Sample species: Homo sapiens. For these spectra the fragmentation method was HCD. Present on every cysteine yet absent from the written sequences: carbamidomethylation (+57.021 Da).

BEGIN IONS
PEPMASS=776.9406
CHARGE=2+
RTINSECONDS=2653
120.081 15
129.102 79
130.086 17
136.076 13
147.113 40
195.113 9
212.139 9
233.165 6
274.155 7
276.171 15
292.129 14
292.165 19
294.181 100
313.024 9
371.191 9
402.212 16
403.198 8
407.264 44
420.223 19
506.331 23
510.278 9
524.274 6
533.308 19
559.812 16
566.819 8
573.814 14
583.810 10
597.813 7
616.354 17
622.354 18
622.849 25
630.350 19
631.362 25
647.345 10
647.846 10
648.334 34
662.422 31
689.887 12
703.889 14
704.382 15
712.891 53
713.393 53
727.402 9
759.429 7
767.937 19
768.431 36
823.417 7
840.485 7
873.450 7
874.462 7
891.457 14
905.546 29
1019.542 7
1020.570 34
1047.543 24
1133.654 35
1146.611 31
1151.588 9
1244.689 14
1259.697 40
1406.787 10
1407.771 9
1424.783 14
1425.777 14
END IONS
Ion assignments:
immonium F: 120.081
y(1)-H2O: 129.102
y(1)-NH3: 130.086
immonium Y: 136.076
y(1): 147.113
b(2)-H2O: 274.155
y(2)-H2O: 276.171
int YQ: 292.129
b(2): 292.165
y(2): 294.181
int DGVV: 371.191
b(3)-H2O: 402.212
b(3)-NH3: 403.198
y(3): 407.264
b(3): 420.223
y(4): 506.331
b(9)++: 524.274
b(4): 533.308
b(10)++: 573.814
y(11)-H2O++: 622.354
y(11)-NH3++: 622.849
b(11)++: 630.350
y(11)++: 631.362
b(5): 648.334
y(6): 662.422
b(12)++: 703.889
y(12)-NH3++: 704.382
y(12)++: 712.891
y(12)++ M+1: 713.393
prec-H2O++: 767.937
prec-NH3++: 768.431
b(7)-H2O: 873.450
b(7): 891.457
y(8): 905.546
y(9): 1020.570
b(9): 1047.543
y(10): 1133.654
b(10): 1146.611
y(11)-NH3: 1244.689
b(11): 1259.697
y(12): 1424.783
y(12) M+1: 1425.777
Putative peptide: KYQLDKDGVVLFK
Est. probability: 99%
Modified residues: none
Formula: C73H117N17O20
Matched intensity: 84%
Bond coverage: 10 of 12
Protein: Protein disulfide-isomerase (P4HB, P07237)
Protein's organism: Homo sapiens
Residues the ladder does not order: K6-D7, G8-V9